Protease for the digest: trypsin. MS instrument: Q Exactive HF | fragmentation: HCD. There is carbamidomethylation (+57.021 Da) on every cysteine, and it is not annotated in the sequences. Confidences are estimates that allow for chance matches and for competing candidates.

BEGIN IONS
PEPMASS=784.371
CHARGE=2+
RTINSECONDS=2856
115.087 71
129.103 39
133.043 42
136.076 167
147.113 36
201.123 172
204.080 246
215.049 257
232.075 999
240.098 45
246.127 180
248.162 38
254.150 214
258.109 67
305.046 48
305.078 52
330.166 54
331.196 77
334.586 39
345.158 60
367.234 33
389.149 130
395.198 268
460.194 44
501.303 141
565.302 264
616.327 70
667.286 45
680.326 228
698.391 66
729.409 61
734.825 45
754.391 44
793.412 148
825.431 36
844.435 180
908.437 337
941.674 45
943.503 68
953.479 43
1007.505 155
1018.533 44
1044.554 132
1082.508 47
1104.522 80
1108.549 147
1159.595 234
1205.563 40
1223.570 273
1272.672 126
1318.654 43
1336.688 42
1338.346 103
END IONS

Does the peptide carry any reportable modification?
Yes, modified as follows: oxidation on M12.

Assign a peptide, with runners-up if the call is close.
1) ACIDTVDIDGIM[Oxidation]TK [almost certain]

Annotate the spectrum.
129.103 [y1-H2O], 133.043 [immonium C(cam)], 147.113 [y1], 201.123 [int. TV], 204.080 [a2], 232.075 [b2], 248.162 [y2], 330.166 [int. IDT], 331.196 [y3-CH4SO], 345.158 [b3], 389.149 [int. CID], 395.198 [y3], 460.194 [b4], 501.303 [y5-CH4SO], 565.302 [y5], 616.327 [y6-CH4SO], 680.326 [y6], 729.409 [y7-CH4SO], 793.412 [y7], 844.435 [y8-CH4SO], 908.437 [y8], 943.503 [y9-CH4SO], 1007.505 [y9], 1044.554 [y10-CH4SO], 1108.549 [y10], 1205.563 [y11-H2O], 1223.570 [y11], 1272.672 [y12-CH4SO], 1318.654 [y12-H2O], 1336.688 [y12]

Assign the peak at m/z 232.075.
m/z 232.075 represents b2, namely the first 2 residues (AC), charge 1+.